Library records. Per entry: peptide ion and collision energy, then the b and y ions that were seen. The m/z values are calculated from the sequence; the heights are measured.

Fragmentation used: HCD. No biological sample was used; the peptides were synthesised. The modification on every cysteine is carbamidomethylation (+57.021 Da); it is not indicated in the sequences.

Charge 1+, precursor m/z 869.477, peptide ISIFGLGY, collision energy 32
182.0812 23 y1
201.1234 83 b2
239.1026 100 y2
314.2074 51 b3
352.1867 43 y3
409.2082 23 y4
461.2758 11 b4
518.2973 77 b5
556.2766 66 y5
631.3813 13 b6
669.3607 11 y6
688.4028 6 b7

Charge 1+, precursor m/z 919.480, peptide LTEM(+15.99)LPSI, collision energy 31
132.1019 2 y1
215.1390 17 b2
219.1339 6 y2
316.1867 61 y3
344.1816 37 b3
429.2708 16 y4
491.2170 100 b4
576.3062 46 y5
604.3011 27 b5

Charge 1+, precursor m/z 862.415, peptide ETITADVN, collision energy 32
133.0608 37 y1
231.0975 100 b2
232.1292 53 y2
344.1816 33 b3
445.2293 57 b4
631.2933 80 b6

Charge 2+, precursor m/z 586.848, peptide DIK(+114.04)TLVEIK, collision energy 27
147.1128 22 y1
229.1183 17 b2
260.1969 33 y2
389.2395 25 y3
471.2562 46 b3
472.7924 99 y7^2
488.3079 21 y4
529.3344 30 y8^2
572.3038 5 b4
601.3920 23 y5
685.3879 15 b5
702.4396 100 y6
784.4564 9 b6
913.4989 10 b7
944.5775 70 y7
1026.5830 8 b8

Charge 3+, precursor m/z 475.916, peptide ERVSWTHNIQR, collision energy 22
334.1854 50 y5^2
448.7223 50 b7^2
530.3045 100 y4

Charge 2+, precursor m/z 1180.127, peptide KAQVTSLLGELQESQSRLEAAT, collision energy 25
728.4301 29 b7
747.3995 14 y7
841.5142 57 b8
962.4902 29 y9
1027.5782 29 b10
1049.5605 43 b19^2
1085.0791 29 b20^2
1120.5977 100 b21^2
1332.6754 14 y12

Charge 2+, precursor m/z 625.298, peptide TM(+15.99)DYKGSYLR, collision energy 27
175.1190 19 y1
249.0903 19 b2
362.2110 4 y6^2
364.1173 35 b3
443.7427 15 y7^2
501.2562 27 y8^2
527.1806 8 b4
538.2984 12 y4
574.7739 38 y9^2
595.3198 96 y5
723.4148 65 y6
886.4781 46 y7
1001.5051 100 y8

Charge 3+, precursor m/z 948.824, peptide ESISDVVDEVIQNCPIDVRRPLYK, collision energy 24
217.0819 14 b2
466.2954 7 y7^2
765.9141 14 y12^2
829.9434 21 y13^2
886.4854 29 y14^2
936.0197 14 y15^2
1000.5410 29 y16^2
1058.0544 79 y17^2
1107.5886 100 y18^2
1157.1228 36 y19^2
1258.1523 57 y21^2
1314.6943 7 y22^2